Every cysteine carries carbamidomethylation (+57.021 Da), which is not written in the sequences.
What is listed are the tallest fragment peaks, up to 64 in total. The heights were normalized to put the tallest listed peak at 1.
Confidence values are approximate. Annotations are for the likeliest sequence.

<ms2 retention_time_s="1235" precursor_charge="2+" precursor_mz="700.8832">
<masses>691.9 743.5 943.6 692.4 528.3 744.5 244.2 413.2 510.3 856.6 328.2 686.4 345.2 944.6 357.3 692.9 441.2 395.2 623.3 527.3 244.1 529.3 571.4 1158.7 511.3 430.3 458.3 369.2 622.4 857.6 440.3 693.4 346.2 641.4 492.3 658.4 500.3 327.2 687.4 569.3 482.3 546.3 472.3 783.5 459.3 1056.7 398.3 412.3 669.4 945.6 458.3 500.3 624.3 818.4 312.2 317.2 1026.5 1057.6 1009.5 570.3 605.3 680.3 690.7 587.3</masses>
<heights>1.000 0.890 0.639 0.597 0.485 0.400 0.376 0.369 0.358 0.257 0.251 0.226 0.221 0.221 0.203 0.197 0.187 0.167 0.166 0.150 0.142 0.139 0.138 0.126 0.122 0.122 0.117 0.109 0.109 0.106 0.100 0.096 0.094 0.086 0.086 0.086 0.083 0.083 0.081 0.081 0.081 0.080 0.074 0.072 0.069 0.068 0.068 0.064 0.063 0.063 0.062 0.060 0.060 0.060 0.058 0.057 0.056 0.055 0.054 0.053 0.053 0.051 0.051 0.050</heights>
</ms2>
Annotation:
244.2: y2
317.2: a3
327.2: b3-H2O
328.2: b3-NH3
345.2: b3
357.3: y3
430.3: a4
440.3: b4-H2O
441.2: b4-NH3
458.3: y4 or b4
472.3: y9²⁺
527.3: b5-H2O
528.3: b5-NH3
529.3: b5-NH3 13C
571.4: y5
641.4: b6-NH3
658.4: b6
669.4: y6-NH3
686.4: y6
687.4: y6 13C
691.9: prec-H2O²⁺
743.5: y7
744.5: y7 13C
856.6: y8
857.6: y8 13C
943.6: y9
944.6: y9 13C
1026.5: b10-H2O
1056.7: y10
1057.6: y10 13C
Matches:
1) QDTLSIGDLTIPK (prob. 99%)
Mods: none; Molecular formula: C61H105N15O22; Calculated mass: 1399.7559 Da; Precursor error: -2.9 ppm; Share of listed intensity explained: 63%; Bond coverage: 8 of 12; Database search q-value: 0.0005; Precursor neutral mass: 1399.752 Da

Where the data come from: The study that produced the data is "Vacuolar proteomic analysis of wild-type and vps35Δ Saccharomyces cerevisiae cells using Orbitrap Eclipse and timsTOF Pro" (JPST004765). The sample was sourced from Saccharomyces cerevisiae. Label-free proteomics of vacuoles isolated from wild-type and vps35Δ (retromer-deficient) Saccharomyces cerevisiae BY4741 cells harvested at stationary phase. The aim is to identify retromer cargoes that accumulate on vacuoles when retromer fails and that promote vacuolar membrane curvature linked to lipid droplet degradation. Recorded for this sample: strain: BY4741; material: isolated vacuoles; genotype: vps35 deletion; time: stationary phase. The digest was prepared with trypsin. MS2 resolution: low (0.5 m/z tolerance).